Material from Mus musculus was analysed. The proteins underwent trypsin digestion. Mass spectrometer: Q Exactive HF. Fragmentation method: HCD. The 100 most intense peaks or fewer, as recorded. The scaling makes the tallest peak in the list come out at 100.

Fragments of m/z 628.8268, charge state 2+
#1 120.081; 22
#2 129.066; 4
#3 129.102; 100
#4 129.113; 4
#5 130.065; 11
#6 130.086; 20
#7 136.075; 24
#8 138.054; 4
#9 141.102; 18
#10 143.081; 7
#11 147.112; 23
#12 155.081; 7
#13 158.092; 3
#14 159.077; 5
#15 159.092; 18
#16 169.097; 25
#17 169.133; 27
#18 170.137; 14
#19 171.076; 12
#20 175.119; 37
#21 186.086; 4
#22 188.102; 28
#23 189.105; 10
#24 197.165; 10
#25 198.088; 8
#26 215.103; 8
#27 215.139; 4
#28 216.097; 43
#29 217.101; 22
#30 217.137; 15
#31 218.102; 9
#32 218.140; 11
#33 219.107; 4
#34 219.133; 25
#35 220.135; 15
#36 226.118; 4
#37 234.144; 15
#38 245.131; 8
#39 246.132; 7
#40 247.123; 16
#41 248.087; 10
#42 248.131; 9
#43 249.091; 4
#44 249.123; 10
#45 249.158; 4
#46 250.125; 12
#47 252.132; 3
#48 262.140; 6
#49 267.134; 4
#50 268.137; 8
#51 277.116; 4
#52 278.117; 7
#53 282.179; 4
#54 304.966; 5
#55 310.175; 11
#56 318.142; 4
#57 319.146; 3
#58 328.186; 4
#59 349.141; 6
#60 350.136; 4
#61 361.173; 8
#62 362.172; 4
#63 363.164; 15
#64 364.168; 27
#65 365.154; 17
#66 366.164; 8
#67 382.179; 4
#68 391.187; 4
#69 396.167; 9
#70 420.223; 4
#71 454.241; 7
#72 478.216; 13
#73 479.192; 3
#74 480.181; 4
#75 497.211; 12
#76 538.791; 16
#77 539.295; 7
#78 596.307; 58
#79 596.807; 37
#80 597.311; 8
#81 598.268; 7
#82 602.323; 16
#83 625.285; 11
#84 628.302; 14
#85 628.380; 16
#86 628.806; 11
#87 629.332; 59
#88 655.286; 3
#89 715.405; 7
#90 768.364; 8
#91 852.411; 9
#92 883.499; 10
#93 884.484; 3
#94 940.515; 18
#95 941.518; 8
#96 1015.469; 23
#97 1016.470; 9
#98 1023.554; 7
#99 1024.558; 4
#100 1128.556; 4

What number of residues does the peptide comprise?
A total of 11 residues.

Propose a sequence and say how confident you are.
  KIYGGLFSEDK: 0.99

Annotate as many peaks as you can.
120.081 imm F, 129.102 y1-18, 130.086 y1-17, 136.075 imm Y, 147.112 y1, 262.140 y2, 361.173 y6-17^2, 391.187 y3, 478.216 y4, 625.285 y5, 852.411 y8, 1015.469 y9, 1016.470 y9 isotope, 1128.556 y10

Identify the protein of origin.
Serine/threonine-protein kinase 31 (Stk31, Q99MW1), residues 83 to 93.

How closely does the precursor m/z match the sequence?
m/z (calc) = 628.8297; error = -4.6 ppm.

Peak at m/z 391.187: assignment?
The ion at m/z 391.187 is y3, corresponding to the last 3 residues (EDK), charge 1+.